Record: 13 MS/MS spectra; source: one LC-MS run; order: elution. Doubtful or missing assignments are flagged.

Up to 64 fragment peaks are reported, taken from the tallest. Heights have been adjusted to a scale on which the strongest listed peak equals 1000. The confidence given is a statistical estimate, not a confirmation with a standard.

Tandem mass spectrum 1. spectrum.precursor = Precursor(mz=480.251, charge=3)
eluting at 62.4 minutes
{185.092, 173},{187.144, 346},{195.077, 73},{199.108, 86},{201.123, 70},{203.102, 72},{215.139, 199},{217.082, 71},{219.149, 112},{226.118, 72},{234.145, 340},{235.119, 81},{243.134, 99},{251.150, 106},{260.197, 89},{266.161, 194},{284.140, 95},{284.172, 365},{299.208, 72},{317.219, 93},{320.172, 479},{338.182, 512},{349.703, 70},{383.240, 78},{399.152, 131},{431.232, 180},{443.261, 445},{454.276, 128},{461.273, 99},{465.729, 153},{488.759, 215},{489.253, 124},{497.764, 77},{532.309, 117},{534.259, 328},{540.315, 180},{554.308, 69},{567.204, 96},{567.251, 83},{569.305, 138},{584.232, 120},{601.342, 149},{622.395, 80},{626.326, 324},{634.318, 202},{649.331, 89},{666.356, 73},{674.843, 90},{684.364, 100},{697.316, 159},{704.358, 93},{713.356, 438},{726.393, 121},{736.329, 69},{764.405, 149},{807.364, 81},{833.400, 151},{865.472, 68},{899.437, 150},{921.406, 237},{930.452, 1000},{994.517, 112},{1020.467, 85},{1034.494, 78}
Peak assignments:
y2: 234.145
internal-SIH-H2O: 320.172
internal-SIH: 338.182
internal-PEGD: 399.152
y4-H2O: 443.261
y4: 461.273
y9^2: 465.729
y5: 532.309
y10^2: 534.259
internal-PEGDAN: 584.232
y12^2: 634.318
y13-H2O^2: 674.843
y7: 704.358
y8: 833.400
y9: 930.452
Sequence: AVSIHPEGDANISK isolated at M+1
Probability correct: 90%

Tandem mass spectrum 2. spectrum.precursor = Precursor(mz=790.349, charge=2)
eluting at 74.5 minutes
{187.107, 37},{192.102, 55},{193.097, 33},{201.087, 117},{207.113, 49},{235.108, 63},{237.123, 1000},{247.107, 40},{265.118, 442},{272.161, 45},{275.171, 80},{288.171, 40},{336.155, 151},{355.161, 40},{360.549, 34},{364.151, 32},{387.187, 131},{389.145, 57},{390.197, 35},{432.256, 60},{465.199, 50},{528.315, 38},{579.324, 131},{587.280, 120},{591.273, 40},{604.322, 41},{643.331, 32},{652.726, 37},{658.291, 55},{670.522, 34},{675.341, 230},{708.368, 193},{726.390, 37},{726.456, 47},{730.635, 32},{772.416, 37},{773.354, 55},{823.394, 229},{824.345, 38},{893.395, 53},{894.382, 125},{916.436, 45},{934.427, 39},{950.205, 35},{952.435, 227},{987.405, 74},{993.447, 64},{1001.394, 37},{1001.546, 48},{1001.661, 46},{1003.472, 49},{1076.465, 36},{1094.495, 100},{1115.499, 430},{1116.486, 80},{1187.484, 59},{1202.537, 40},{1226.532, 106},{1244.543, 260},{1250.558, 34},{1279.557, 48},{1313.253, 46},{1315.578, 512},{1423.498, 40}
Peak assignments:
internal-AE: 201.087
internal-YA-CO: 207.113
internal-YA: 235.108
a2: 237.123
b2-H2O: 247.107
b2: 265.118
b3: 336.155
internal-YAE: 364.151
y3: 432.256
b4: 465.199
y4: 579.324
y10^2: 658.291
y5: 708.368
y6: 823.394
y7-H2O: 934.427
y7: 952.435
y8: 1115.499
y9-H2O: 1226.532
y9: 1244.543
y10: 1315.578
Sequence: TYAEYEDEFREK
Probability correct: 99%

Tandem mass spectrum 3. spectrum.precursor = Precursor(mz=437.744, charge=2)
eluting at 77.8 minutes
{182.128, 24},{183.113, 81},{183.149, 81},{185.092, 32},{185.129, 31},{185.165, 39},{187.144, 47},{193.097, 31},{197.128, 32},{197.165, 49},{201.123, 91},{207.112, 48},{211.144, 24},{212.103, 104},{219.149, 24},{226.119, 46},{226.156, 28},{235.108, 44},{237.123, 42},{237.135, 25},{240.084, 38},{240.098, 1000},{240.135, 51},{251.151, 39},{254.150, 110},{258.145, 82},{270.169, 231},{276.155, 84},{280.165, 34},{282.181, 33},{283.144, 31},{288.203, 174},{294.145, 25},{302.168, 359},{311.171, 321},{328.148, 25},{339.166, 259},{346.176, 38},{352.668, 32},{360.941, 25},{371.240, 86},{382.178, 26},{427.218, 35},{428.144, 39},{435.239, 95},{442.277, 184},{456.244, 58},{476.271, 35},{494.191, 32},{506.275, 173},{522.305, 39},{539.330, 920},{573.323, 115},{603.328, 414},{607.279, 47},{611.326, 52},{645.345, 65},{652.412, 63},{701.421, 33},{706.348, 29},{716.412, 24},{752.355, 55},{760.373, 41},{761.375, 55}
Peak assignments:
b3-H2O: 254.150
y5-CH4SO^2: 270.169
y5^2: 302.168
y3-CH4SO: 371.240
y3: 435.239
y4-CH4SO: 442.277
y4: 506.275
y5-CH4SO: 539.330
y5: 603.328
y6-CH4SO: 652.412
y6: 716.412
Sequence: ASLPALM(ox)R
Probability correct: 95%

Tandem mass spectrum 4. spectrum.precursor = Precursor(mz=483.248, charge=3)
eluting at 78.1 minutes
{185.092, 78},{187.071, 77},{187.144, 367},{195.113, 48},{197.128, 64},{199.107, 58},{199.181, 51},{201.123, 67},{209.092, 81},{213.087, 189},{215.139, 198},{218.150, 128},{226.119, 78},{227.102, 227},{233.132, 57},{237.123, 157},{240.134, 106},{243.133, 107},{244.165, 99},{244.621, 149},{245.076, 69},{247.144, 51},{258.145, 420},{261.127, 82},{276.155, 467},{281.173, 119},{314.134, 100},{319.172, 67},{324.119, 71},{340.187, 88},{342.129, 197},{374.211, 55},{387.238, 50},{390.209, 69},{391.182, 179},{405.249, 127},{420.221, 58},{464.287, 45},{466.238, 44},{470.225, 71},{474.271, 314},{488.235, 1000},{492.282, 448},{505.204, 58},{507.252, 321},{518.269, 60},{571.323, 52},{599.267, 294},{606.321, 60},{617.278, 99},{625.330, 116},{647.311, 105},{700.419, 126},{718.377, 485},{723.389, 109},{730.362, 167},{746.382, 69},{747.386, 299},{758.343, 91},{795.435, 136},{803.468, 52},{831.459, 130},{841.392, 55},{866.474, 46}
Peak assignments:
internal-SP: 185.092
internal-PE-CO: 199.107
internal-PE-H2O: 209.092
internal-PD: 213.087
internal-PE: 227.102
internal-EL: 243.133
y4^2: 244.621
internal-DE: 245.076
y2-H2O: 258.145
y2: 276.155
internal-SPE: 314.134
internal-EPD-H2O: 324.119
internal-PEL: 340.187
internal-EPD: 342.129
b3-H2O: 387.238
y3: 391.182
b3: 405.249
a4: 464.287
y4-H2O: 470.225
b4-H2O: 474.271
y4: 488.235
b4: 492.282
b5-H2O: 571.323
y5-H2O: 599.267
y5: 617.278
b6: 718.377
y6: 730.362
a7: 803.468
b7: 831.459
y7-H2O: 841.392
Sequence: KLYSPELEPDEK
Probability correct: 99%
Probable second peptide in the scan: TLLM(ox)M(ox)PHHDNVVSTSGR, 4+, precursor 482.48. Ions: b2 215.139, y3 319.172, y4 420.221, y5 507.252, y6 606.321

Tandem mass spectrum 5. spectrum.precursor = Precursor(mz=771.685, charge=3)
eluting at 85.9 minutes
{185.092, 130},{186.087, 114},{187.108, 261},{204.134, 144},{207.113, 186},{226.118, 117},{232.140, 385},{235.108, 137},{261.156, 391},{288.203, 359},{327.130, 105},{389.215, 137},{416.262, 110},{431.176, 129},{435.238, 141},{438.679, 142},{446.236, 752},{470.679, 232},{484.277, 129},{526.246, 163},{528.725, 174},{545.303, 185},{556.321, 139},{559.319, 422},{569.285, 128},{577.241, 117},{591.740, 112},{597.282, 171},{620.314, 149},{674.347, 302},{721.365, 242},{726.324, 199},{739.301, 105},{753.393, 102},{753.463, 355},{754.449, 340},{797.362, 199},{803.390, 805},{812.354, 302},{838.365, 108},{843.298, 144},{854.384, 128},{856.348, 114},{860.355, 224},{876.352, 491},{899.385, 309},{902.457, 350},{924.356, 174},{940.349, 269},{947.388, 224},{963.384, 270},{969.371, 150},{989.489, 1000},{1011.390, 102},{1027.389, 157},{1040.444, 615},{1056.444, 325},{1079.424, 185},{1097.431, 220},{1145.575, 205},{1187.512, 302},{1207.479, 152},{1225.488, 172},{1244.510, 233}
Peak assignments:
internal-GAG: 186.087
y2-NH3: 187.108
y2: 204.134
y3: 261.156
y4: 389.215
internal-SVED: 431.176
y5: 446.236
y6: 559.319
y7: 674.347
y8: 803.390
y9: 902.457
b12: 969.371
y10: 989.489
b14-H2O: 1079.424
b14: 1097.431
y12: 1145.575
b16-H2O: 1207.479
b16: 1225.488
Sequence: AGYGSGM(ox)GGGTGAGAGVSVEDIGQGGK
Probability correct: 99%
Probable second peptide in the scan: MAVSHAEAGADFVSPSDM(ox)M(ox)DGR, 3+, precursor 771.66. Ions: y2 232.140, b5 526.246, b6 597.282, b7 726.324, b8 797.362, y7 843.298, b9 854.384, y8 940.349, b11 1040.444, b12 1187.512

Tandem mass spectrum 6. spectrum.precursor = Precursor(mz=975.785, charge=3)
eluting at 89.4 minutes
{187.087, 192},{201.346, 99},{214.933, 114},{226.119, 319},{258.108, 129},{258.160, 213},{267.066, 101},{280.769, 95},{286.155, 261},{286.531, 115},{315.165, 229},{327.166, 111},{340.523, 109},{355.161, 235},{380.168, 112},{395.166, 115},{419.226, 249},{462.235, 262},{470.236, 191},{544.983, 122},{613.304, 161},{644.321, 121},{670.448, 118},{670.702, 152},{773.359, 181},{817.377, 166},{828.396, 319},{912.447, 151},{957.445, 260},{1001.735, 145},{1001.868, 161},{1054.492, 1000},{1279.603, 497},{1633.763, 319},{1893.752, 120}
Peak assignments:
internal-QP: 226.119
internal-DAA: 258.108
a2: 258.160
b2: 286.155
internal-SNL: 315.165
internal-EPQ: 355.161
internal-NGHA: 380.168
y5: 419.226
internal-LYGQ: 462.235
y7: 613.304
y17^2: 817.377
y9: 828.396
y10: 957.445
y11: 1054.492
y13: 1279.603
y17: 1633.763
Sequence: VWSDAASNLYGQPGAEPQPETNGHAGGSK
Probability correct: 90%

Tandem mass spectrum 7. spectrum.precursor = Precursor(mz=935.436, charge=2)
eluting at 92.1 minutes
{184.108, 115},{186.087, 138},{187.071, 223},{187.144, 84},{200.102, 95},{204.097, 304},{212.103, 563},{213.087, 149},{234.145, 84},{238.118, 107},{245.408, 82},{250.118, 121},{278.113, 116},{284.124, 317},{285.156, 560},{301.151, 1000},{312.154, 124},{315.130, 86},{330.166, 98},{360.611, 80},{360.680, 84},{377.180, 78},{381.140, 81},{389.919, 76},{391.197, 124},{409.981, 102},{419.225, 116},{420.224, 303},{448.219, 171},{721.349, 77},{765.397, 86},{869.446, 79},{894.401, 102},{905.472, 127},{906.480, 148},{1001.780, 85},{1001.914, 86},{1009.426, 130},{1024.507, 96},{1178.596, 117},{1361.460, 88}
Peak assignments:
y2-H2O: 186.087
y2-NH3: 187.071
y2: 204.097
y3-NH3: 284.124
b3: 285.156
y3: 301.151
internal-NYI: 391.197
a4: 420.224
b4: 448.219
b8: 905.472
Sequence: VANYIDKTFGDGSSNPNA
Probability correct: 90%

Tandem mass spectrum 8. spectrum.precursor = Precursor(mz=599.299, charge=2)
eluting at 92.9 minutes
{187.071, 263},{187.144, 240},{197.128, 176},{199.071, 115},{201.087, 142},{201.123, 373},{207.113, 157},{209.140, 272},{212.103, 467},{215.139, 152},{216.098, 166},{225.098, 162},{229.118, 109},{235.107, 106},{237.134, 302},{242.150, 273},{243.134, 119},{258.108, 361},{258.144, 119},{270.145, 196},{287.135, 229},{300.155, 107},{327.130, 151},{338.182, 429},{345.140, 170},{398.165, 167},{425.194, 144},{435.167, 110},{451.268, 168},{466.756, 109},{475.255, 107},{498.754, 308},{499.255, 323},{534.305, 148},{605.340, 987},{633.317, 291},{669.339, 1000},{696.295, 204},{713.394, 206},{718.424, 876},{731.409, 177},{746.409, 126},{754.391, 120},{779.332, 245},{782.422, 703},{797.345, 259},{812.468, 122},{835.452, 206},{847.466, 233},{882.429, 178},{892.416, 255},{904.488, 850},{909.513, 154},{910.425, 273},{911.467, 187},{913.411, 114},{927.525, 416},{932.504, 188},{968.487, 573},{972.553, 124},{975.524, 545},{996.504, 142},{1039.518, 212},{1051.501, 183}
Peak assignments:
b3-H2O: 212.103
internal-SAG: 216.098
internal-AGE: 258.108
b4: 287.135
internal-GEI: 300.155
y2: 338.182
internal-SAGE: 345.140
b5-H2O: 398.165
y3: 451.268
y4-CH4SO: 534.305
y5-CH4SO: 605.340
y5: 669.339
y6-CH4SO: 718.424
y6: 782.422
y7-CH4SO: 847.466
y8-CH4SO: 904.488
y7: 911.467
y8: 968.487
y9-CH4SO: 975.524
y9: 1039.518
Sequence: ASAGEIAM(ox)LYR
Probability correct: 99%

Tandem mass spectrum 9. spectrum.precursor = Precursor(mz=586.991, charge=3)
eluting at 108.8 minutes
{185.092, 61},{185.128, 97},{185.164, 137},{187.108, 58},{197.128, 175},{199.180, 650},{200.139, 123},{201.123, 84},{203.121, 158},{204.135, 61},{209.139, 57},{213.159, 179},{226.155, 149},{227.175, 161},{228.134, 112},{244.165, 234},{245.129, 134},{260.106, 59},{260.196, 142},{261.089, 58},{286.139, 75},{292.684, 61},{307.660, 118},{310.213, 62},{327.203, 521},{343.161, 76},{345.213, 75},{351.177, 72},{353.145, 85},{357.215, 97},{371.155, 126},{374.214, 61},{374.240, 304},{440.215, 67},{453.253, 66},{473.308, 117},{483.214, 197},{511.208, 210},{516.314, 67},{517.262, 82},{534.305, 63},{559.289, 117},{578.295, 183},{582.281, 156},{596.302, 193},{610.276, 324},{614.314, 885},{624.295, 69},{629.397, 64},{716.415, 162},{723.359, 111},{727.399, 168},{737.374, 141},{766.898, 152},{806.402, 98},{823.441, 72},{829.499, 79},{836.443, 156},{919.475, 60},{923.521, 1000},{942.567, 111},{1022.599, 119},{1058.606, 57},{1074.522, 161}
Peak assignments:
internal-VL-CO: 185.164
internal-VP: 197.128
a2: 199.180
internal-VL: 213.159
y2-H2O: 226.155
b2: 227.175
y2: 244.165
internal-MQ: 260.106
y6^2: 307.660
internal-PVL: 310.213
y3-H2O: 327.203
y3: 345.213
internal-NHV: 351.177
internal-PGDT: 371.155
y9-H2O^2: 453.253
internal-MQNH: 511.208
y5: 517.262
y6-H2O: 596.302
y6: 614.314
y7: 727.399
b6: 737.374
y14^2: 766.898
y15^2: 823.441
b7: 836.443
y9: 923.521
Sequence: IIMQNHVPVLPGDTPK
Probability correct: 99%

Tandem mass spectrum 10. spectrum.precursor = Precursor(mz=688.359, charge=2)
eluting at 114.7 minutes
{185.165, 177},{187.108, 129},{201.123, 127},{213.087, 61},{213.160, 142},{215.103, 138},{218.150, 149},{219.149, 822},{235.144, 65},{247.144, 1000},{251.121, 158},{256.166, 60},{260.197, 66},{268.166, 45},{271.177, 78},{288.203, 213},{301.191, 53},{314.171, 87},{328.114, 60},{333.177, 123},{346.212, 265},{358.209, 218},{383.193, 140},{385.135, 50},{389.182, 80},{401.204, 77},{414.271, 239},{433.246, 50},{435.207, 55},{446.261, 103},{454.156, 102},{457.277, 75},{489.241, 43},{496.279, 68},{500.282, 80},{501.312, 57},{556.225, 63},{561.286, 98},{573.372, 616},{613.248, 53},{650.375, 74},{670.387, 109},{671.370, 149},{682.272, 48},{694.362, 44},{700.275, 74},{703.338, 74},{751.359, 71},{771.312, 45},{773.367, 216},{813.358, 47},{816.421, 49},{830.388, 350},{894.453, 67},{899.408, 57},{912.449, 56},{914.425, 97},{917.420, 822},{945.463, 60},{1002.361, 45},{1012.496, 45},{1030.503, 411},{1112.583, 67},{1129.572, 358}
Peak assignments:
internal-VL-CO: 185.165
y2-NH3: 201.123
internal-PD: 213.087
internal-VL: 213.160
y2: 218.150
a2: 219.149
b2: 247.144
internal-PDD: 328.114
y3: 333.177
b3: 346.212
internal-GPDD: 385.135
y4: 446.261
internal-PDDLD: 556.225
y5: 561.286
y7: 773.367
y8-NH3: 813.358
y8: 830.388
y9-H2O: 899.408
b9-H2O: 912.449
y9: 917.420
y10-H2O: 1012.496
y10: 1030.503
y11: 1129.572
Sequence: FVVLSGPDDLDAK
Probability correct: 99%

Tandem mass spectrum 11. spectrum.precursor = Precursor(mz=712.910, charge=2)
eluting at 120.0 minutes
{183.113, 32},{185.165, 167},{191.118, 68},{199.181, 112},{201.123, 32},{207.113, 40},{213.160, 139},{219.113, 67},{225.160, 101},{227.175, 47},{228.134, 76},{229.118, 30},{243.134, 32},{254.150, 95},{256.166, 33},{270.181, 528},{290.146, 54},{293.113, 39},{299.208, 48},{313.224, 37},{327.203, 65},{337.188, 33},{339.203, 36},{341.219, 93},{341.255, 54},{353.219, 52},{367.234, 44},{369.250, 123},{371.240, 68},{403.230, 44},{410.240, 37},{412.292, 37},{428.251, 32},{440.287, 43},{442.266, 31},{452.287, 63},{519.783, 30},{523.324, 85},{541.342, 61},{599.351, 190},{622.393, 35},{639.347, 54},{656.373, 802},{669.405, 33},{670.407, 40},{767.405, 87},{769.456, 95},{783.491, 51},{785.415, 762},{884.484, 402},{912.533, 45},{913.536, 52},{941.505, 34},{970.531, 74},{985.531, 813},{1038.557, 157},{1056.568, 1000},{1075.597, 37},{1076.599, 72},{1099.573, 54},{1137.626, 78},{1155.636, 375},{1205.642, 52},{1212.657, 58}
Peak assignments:
internal-TV-H2O: 183.113
internal-VI-CO: 185.165
internal-TV: 201.123
internal-VI: 213.160
internal-VE: 229.118
internal-GPV: 254.150
b3: 270.181
y2: 290.146
a4: 341.255
internal-GPVI: 367.234
b4: 369.250
y3: 403.230
a5: 412.292
b5: 440.287
y10-H2O^2: 519.783
b6-H2O: 523.324
y5: 599.351
b7-H2O: 622.393
y6-NH3: 639.347
y6: 656.373
y7-H2O: 767.405
y7: 785.415
y8: 884.484
y9: 985.531
y10-H2O: 1038.557
y10: 1056.568
y11-H2O: 1137.626
y11: 1155.636
Sequence: GVIVATVEGPVIDR
Probability correct: 99%

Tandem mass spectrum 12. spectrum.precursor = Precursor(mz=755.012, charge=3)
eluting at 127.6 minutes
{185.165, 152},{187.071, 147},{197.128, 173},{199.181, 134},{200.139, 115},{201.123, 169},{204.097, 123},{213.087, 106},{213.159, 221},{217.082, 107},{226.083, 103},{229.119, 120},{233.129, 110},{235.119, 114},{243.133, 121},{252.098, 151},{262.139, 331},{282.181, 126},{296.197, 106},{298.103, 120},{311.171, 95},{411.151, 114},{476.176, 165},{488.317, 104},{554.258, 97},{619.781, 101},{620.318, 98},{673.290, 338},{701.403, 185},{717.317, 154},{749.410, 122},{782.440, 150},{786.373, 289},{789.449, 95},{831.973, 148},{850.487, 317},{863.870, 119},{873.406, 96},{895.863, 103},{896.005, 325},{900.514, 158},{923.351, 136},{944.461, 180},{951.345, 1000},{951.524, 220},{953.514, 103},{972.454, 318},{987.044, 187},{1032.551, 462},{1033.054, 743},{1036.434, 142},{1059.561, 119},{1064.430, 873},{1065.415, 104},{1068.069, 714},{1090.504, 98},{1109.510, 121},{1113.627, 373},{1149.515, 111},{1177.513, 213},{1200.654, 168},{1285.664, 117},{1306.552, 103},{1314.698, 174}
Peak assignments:
y2: 262.139
b10^2: 619.781
b6: 673.290
b7: 786.373
a8: 944.461
b8: 972.454
y10-CH4SO: 1090.504
b9: 1109.510
Sequence: TREGNDLWHEM(ox)MESGVIDK
Probability correct: 45%
Runners-up: TREGNDLWHEMM(ox)ESGVIDK, probability 45%

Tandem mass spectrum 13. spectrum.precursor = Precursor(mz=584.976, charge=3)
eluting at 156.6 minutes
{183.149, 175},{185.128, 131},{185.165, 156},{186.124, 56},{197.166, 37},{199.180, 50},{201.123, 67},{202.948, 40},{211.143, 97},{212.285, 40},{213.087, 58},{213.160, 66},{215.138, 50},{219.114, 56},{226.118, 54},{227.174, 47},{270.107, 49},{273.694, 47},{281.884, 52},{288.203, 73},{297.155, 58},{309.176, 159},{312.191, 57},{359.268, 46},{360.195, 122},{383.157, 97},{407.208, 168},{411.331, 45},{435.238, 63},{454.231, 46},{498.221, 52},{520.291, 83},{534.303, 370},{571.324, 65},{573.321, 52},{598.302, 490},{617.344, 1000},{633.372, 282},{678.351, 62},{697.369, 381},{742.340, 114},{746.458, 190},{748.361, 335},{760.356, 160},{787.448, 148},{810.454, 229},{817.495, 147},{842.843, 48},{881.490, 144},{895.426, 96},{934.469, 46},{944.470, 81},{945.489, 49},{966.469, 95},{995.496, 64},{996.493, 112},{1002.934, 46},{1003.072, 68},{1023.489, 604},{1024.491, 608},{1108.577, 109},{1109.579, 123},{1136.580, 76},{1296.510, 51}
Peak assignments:
y5^2: 309.176
internal-PIT: 312.191
y3: 407.208
y4: 520.291
y5: 617.344
b6: 748.361
y7: 787.448
b7: 895.426
b8: 966.469
a9: 995.496
b9: 1023.489
b9 M+1: 1024.491
a10: 1108.577
a10 M+1: 1109.579
b10: 1136.580
Sequence: LRESFDFAGIPITMR
Probability correct: 99%
Probable second peptide in the scan: VIM(ox)PDSTIALVYM(ox)LR, 3+, precursor 585.31. Ions: b2 213.160, y2 288.203, b3 360.195, y3 435.238, y4 598.302, y5 697.369, b7 760.356, y6 810.454, y7 881.490, b9 944.470

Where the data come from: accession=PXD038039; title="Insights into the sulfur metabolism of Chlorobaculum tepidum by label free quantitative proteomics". The sample material stems from Chlorobaculum tepidum TLS. Sample details: material: whole cell lysate; time: 20 hours post incubation. Proteins were cut into peptides with trypsin. Fragment ions were generated by HCD.